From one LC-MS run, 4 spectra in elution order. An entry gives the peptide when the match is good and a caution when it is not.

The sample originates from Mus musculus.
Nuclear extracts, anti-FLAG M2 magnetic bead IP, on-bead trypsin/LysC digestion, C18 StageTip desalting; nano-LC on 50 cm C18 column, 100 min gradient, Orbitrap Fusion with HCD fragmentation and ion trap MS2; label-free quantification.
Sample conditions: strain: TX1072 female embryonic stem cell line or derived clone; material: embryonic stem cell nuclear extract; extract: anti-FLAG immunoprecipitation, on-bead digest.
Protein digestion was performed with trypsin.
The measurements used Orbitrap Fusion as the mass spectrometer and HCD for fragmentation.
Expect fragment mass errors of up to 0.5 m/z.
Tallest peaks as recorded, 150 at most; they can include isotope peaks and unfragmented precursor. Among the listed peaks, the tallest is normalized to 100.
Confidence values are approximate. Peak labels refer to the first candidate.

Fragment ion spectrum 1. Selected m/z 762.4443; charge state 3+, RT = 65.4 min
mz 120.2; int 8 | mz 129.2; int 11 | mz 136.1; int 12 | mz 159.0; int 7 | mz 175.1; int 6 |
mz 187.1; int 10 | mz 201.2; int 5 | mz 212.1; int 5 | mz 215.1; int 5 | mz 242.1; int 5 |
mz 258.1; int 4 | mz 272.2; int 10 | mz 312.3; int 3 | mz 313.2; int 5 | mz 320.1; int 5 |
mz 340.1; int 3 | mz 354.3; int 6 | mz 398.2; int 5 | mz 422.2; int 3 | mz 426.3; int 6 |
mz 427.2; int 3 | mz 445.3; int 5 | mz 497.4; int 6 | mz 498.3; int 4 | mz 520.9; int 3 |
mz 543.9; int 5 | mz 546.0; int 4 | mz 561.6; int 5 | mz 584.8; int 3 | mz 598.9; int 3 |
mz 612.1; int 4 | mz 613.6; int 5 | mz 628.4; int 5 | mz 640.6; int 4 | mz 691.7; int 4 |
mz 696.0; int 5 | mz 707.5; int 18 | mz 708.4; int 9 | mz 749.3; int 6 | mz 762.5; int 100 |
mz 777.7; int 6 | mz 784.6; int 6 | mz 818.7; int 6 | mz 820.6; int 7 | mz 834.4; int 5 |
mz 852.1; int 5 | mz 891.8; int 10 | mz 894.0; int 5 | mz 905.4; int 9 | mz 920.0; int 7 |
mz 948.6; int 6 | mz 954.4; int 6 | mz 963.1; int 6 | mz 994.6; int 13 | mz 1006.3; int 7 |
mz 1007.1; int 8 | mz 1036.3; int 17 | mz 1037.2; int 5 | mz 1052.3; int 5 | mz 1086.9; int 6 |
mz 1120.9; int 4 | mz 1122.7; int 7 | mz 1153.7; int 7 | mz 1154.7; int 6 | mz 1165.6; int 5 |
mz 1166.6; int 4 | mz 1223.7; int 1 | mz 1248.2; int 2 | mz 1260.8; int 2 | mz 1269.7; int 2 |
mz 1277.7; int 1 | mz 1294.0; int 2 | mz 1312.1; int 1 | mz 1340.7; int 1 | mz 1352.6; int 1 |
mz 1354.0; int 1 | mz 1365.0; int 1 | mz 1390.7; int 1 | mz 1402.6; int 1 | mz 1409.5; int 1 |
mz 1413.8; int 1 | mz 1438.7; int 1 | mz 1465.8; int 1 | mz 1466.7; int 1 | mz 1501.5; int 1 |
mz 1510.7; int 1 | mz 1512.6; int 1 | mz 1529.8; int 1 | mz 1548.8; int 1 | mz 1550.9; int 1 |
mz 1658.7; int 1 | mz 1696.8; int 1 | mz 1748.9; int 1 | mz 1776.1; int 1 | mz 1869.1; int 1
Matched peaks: 175.1 (y1 +R) | 272.2 (y2 +P) | 426.3 (y4 +GP) | 497.4 (y5 +A) | 707.5 (y7 +PL) | 354.3 (y7^2) | 820.6 (y8 +L) | 891.8 (y9 +A) | 948.6 (y10 +G) | 777.7 (y17^2) | 905.4 (y19^2 +VR) | 954.4 (y20^2 +V) | 1036.3 (y21^2 +Y) | 1086.9 (y22^2 +T) | 215.1 (b2 +IT) | 520.9 (b10^2) | 1153.7 (b11 +L) | 1465.8 (b15) | 187.1 (a2) | 136.1 (imm(Y)) | 708.4 (y7 M+1) | 1154.7 (b11 M+1) | 1466.7 (b15 M+1)
Putative peptide: ITYVVRPGPGLP[+15.9949]AGALPLAGPPR (0.55); ITYVVRPGP[+15.9949]GLPAGALPLAGPPR (0.10); ITYVVRP[+15.9949]GPGLPAGALPLAGPPR (0.10); anything else (0.25)
These differ only in where the modification sits.
Observed mass: 2284.311 Da

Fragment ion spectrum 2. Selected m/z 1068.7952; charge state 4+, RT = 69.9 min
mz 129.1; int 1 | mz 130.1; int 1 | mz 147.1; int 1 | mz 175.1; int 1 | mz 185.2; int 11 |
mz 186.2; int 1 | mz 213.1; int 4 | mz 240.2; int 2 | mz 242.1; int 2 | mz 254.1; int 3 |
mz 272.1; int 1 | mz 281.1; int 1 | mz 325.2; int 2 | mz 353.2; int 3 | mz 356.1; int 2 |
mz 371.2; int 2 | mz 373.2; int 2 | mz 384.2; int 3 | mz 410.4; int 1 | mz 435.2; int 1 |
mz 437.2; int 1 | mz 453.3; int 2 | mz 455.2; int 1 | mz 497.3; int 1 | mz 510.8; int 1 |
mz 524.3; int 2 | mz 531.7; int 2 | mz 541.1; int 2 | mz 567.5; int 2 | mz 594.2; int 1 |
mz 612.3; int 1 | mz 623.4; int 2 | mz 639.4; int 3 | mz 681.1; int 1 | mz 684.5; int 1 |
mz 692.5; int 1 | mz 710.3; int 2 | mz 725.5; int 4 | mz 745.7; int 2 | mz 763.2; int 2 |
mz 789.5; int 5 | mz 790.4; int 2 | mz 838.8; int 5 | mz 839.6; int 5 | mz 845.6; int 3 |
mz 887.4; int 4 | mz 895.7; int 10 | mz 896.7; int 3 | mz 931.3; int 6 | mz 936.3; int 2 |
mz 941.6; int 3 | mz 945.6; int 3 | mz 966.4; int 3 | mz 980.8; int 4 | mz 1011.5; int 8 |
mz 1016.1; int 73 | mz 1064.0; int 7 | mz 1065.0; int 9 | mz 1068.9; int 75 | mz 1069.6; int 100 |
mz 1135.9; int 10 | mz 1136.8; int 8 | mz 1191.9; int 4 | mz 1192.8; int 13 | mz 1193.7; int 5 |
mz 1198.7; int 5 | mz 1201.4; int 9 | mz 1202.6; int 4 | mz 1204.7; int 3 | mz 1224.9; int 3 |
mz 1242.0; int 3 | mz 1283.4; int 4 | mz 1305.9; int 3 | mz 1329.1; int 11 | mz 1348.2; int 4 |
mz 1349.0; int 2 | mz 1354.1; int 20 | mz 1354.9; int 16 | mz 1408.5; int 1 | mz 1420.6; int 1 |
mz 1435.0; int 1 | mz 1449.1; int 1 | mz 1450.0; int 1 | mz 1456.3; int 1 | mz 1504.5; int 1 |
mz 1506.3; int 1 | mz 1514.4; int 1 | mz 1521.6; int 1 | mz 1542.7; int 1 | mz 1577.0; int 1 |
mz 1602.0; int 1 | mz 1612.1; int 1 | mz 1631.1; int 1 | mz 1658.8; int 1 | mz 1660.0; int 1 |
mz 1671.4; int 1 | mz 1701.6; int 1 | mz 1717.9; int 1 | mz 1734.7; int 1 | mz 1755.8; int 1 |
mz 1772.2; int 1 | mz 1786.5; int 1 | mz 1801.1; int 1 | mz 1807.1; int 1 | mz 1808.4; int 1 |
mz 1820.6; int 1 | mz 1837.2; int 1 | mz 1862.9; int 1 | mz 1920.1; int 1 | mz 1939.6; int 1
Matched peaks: 373.2 (y3 +ILK) | 887.4 (y8) | 1135.9 (y20^2) | 1305.9 (y23^2 +QVL) | 213.1 (b2 +VI) | 531.7 (b10^2) | 895.7 (b17^2) | 1201.4 (b23^2) | 185.2 (a2) | 1204.7 (a12) | 1065.0 (y29-H2O^3 or y29-NH3^3) | 1354.1 (y37^3 or y24-H2O^2) | 1064.0 (prec-H2O^4)
Putative peptide: VIPDSDAHRAGLQEGDQVLAVNDVDFQDIEHSKAVEILK as its M+1 isotope (0.55); VIPDSDAHRAGLQ[+0.9840]EGDQVLAVNDVDFQDIEHSKAVEILK (0.10); VIPDSDAHRAGLQEGDQVLAVN[+0.9840]DVDFQDIEHSKAVEILK (0.10); VIPDSDAHRAGLQEGDQ[+0.9840]VLAVNDVDFQDIEHSKAVEILK (0.05); anything else (0.20)
Either deamidation, or the instrument picked a heavier isotope.
Observed mass: 4271.152 Da (M+1 peak)

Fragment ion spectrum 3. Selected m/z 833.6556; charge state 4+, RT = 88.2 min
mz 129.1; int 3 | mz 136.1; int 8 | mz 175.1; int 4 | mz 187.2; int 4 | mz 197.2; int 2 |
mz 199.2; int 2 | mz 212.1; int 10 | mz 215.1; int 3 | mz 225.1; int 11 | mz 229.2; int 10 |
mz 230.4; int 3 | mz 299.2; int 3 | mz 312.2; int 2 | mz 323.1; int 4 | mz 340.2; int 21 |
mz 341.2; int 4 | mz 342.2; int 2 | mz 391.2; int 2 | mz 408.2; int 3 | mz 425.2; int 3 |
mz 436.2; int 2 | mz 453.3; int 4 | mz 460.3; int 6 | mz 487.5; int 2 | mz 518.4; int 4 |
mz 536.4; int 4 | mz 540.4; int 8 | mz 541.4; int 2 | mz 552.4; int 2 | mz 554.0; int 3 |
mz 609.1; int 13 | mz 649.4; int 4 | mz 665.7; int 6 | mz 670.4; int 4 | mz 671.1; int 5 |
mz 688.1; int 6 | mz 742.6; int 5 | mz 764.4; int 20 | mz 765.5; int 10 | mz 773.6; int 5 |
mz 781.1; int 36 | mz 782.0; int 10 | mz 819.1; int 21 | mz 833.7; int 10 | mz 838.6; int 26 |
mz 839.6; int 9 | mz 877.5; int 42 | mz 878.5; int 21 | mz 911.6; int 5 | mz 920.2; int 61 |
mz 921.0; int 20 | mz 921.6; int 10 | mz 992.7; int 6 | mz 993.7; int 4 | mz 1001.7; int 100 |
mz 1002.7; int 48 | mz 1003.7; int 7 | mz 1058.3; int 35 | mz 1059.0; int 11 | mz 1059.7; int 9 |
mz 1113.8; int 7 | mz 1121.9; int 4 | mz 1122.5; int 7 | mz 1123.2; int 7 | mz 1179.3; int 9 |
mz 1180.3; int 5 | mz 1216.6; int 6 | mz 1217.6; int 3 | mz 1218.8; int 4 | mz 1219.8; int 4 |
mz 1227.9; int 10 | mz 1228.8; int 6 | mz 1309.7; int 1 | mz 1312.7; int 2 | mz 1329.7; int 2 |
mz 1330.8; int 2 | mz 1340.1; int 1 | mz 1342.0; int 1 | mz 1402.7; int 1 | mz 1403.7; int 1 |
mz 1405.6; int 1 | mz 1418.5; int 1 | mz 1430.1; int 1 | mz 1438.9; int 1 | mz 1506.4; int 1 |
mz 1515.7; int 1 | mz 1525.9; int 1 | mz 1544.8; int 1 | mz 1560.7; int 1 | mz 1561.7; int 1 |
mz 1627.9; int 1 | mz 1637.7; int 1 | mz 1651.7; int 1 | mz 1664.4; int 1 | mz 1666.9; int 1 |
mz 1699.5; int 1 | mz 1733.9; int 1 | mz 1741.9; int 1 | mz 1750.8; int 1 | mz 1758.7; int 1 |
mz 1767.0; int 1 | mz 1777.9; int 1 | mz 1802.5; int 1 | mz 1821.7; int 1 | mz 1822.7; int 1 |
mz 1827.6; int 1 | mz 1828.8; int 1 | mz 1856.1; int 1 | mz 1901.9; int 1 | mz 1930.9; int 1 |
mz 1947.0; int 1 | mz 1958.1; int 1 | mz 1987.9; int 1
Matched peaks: 175.1 (y1 +R) | 460.3 (y3 +RE) | 773.6 (y6 +VVD) | 838.6 (y15^2) | 920.2 (y16^2 +Y) | 1001.7 (y17^2 +Y) | 1058.3 (y18^2 +L) | 1122.5 (y19^2 +Q) | 1227.9 (y21^2 +PN) | 819.1 (y21^3) | 225.1 (b2 +SH) | 212.1 (b4^2 +PT) | 536.4 (b5 +I) | 649.4 (b6 +L) | 764.4 (b7 +D) | 877.5 (b8 +I) | 1216.6 (b11 +PNQ) | 609.1 (b11^2) | 911.6 (y16-H2O^2) | 518.4 (b5-H2O) | 197.2 (a2) | 781.1 (y14^2 or y20-H2O^3) | 136.1 (imm(Y)) | 765.5 (b7 M+1) | 878.5 (b8 M+1) | 1217.6 (b11 M+1)
Putative peptide: SHPTILDIPNQLYYDGELQ[+0.9840]ACADVVDRER (0.50); SHPTILDIPNQ[+0.9840]LYYDGELQACADVVDRER (0.15); SHPTILDIPNQLYYDGELQACADVVDRER as its M+1 isotope (0.10); SHPTILDIPN[+0.9840]QLYYDGELQACADVVDRER (0.05); anything else (0.20)
Observed mass: 3330.593 Da

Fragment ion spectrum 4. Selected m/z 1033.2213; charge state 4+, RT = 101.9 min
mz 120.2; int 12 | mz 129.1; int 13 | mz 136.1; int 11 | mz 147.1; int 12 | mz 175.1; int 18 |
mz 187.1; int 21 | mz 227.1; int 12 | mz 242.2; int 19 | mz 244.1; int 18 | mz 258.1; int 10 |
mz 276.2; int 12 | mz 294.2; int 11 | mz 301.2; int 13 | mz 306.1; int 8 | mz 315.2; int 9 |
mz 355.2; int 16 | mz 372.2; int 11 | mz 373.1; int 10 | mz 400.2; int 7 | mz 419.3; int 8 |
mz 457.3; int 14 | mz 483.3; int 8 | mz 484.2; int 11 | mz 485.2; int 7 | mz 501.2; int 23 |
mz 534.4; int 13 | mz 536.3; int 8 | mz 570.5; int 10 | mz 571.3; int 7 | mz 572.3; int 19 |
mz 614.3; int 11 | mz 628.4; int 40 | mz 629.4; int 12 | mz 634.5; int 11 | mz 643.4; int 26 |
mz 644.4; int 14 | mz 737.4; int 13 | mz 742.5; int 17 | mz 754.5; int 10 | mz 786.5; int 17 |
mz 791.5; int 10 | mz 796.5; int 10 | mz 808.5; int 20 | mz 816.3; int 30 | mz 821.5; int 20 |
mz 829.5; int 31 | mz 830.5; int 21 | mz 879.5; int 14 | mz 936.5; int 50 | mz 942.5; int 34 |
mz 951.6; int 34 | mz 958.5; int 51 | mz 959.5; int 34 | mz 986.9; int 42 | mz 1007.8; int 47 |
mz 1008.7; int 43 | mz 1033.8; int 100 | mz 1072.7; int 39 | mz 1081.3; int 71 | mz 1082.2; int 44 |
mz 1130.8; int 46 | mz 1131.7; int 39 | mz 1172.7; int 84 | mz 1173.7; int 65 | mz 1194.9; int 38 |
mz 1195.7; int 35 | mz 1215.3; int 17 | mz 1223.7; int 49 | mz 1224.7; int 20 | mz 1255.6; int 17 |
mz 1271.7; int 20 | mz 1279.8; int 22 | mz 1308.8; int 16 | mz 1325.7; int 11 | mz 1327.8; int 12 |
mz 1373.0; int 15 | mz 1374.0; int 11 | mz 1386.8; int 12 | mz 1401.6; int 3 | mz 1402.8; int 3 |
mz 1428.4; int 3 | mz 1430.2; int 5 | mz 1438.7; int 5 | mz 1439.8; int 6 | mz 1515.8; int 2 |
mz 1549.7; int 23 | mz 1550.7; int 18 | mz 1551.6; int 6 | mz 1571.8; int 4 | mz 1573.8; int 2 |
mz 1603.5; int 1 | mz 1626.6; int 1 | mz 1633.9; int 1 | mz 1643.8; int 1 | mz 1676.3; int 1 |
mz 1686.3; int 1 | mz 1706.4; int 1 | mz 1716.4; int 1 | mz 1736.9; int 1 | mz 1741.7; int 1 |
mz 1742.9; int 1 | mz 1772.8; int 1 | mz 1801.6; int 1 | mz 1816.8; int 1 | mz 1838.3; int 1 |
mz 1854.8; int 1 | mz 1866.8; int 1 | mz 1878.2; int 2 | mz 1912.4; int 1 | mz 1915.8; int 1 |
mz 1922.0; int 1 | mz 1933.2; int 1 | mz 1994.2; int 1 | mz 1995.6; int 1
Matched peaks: 147.1 (y1 +K) | 294.2 (y2 +F) | 457.3 (y3 +Y) | 572.3 (y4 +D) | 643.4 (y5 +A) | 742.5 (y6 +V) | 829.5 (y7 +S) | 958.5 (y8 +E) | 536.3 (y9^2 +I) | 1172.7 (y10 +T) | 1271.7 (y11 +V) | 244.1 (b2 +DQ) | 301.2 (b3 +G) | 796.5 (b7) | 1255.6 (b11) | 628.4 (b11^2) | 951.6 (b17^2) | 1007.8 (b18^2 +I) | 1081.3 (b19^2 +F) | 754.5 (b20^3 +V) | 1194.9 (b21^2 +Q) | 1223.7 (b22^2 +G) | 816.3 (b22^3) | 1308.8 (b24^2 +LG) | 1430.2 (b26^2 +EN) | 986.9 (b27^3 +V) | 129.1 (y1-H2O) | 276.2 (y2-H2O) | 227.1 (b2-NH3) | 1439.8 (b13-NH3) | 1072.7 (b19-H2O^2) | 786.5 (b14^2 or y14^2) | 120.2 (imm(F)) | 136.1 (imm(Y)) | 644.4 (y5 M+1) | 830.5 (y7 M+1) | 959.5 (y8 M+1) | 1173.7 (y10 M+1)
Putative peptide: DQGSRHDSEQDNSDN[+0.9840]NTIFVQGLGENVTIESVADYFK (0.35); DQGSRHDSEQDNSDNN[+0.9840]TIFVQGLGENVTIESVADYFK (0.25); DQGSRHDSEQDN[+0.9840]SDNNTIFVQGLGENVTIESVADYFK (0.20); DQGSRHDSEQ[+0.9840]DNSDNNTIFVQGLGENVTIESVADYFK (0.15)
These differ only in where the modification sits.
Observed mass: 4128.856 Da